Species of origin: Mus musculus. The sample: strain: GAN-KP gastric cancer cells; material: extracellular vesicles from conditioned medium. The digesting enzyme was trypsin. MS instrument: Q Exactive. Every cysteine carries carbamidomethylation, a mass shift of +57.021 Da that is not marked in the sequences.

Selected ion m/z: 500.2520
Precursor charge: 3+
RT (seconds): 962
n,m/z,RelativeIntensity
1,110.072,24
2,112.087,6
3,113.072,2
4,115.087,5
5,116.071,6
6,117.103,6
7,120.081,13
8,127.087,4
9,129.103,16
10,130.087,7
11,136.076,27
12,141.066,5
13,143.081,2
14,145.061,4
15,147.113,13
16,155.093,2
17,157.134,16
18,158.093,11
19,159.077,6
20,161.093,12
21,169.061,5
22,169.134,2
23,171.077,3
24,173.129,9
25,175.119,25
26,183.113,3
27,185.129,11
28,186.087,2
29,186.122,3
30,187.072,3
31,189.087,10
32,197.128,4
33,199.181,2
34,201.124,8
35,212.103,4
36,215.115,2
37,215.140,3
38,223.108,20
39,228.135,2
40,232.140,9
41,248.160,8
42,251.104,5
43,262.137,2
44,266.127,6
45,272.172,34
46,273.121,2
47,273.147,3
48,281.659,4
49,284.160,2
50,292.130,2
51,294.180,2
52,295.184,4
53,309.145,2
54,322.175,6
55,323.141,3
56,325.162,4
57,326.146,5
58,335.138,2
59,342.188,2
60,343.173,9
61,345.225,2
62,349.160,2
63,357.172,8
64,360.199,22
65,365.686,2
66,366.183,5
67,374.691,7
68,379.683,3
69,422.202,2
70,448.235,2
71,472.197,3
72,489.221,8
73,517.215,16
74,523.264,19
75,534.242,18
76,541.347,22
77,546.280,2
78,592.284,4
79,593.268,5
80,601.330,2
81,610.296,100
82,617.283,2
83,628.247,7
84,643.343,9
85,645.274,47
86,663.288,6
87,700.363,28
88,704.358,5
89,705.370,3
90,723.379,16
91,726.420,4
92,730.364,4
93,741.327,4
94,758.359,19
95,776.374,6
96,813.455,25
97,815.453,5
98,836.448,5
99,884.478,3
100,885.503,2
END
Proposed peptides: {"EGPNHQLISYQGR": 0.99}
Calculated monoisotopic mass: 1497.7324 Da | Precursor mass error: +1.2 ppm | Explained intensity: 52% | Cleavages seen: 8 of 12 | From protein: Semaphorin-3C (Sema3c, Q62181) | Position in protein: 357-369 | Protein's organism: Mus musculus
Annotated peaks: 610.296 (y5) | 645.274 (b6-H2O) | 136.076 (immonium Y) | 175.119 (y1) | 110.072 (immonium H) | 360.199 (y3) | 223.108 (int(SY-CO)) | 758.359 (b7-H2O) | 523.264 (y4) | 723.379 (y6) | 517.215 (b5-H2O) | 158.093 (y1-NH3) | 173.129 (int(IS-CO)) | 343.173 (y3-NH3) | 232.140 (y2) | 201.124 (int(IS)) | 776.374 (b7) | 112.087 (immonium R-NH3) | 663.288 (b6) | 266.127 (int(HQ)) | 159.077 (a2) | 593.268 (y5-NH3) | 169.061 (b2-H2O) | 251.104 (int(SY)) | 592.284 (y5-H2O) | 212.103 (int(PN)) | 183.113 (int(IS-H2O)) | 379.683 (b7-H2O++) | 323.141 (b6-H2O++) | 187.072 (b2) | 705.370 (y6-H2O) | 215.115 (y2-NH3) | 186.087 (int(QG)) | 349.160 (int(PNH)) | 262.137 (y4++) | 292.130 (int(YQ)) | 342.188 (y3-H2O)